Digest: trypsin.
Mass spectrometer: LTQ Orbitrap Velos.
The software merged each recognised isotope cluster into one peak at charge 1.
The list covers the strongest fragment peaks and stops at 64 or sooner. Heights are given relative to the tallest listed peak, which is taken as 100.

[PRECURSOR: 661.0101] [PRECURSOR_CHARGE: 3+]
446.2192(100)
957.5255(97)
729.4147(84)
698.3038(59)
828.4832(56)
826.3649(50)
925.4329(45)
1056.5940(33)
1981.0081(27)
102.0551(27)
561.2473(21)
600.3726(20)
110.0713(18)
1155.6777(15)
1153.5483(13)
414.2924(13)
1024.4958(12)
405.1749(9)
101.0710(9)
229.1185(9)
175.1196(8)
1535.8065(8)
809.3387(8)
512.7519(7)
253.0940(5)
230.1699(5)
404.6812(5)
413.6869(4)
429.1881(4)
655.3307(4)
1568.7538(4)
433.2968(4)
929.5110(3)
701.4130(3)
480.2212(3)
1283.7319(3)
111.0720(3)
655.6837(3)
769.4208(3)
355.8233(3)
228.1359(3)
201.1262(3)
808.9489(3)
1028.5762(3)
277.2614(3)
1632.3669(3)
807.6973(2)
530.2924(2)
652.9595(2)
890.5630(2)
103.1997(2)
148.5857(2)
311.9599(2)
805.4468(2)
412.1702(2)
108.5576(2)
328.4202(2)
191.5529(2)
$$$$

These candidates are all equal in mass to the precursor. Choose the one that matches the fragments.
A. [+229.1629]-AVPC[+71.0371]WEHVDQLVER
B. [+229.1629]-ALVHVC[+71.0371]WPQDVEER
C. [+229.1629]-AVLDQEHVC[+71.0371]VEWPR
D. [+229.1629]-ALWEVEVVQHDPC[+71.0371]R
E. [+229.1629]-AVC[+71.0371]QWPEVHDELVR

Choose D, [+229.1629]-ALWEVEVVQHDPC[+71.0371]R. Looking at matched b and y ions, we get 1 for A, 2 for B, 1 for C, 18 for D and 1 for E.

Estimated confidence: secure
Peak annotations:
* 101.0710 = imm(Q)
* 102.0551 = imm(E)
* 110.0713 = imm(H)
* 175.1196 = y1
* 228.1359 = int. VQ
* 229.1185 = int. EV
* 230.1699 = cleaved tag
* 253.0940 = int. HD
* 404.6812 = y6-H2O++
* 405.1749 = y6-NH3++
* 413.6869 = y6++
* 414.2924 = b2
* 429.1881 = y3-NH3
* 446.2192 = y3
* 480.2212 = int. VQHD
* 512.7519 = y8++
* 561.2473 = y4
* 600.3726 = b3
* 655.3307 = p-NH3+++
* 698.3038 = y5
* 729.4147 = b4
* 809.3387 = y6-NH3
* 826.3649 = y6
* 828.4832 = b5
* 925.4329 = y7
* 957.5255 = b6
* 1024.4958 = y8
* 1056.5940 = b7
* 1153.5483 = y9
* 1283.7319 = b9
* 1535.8065 = b11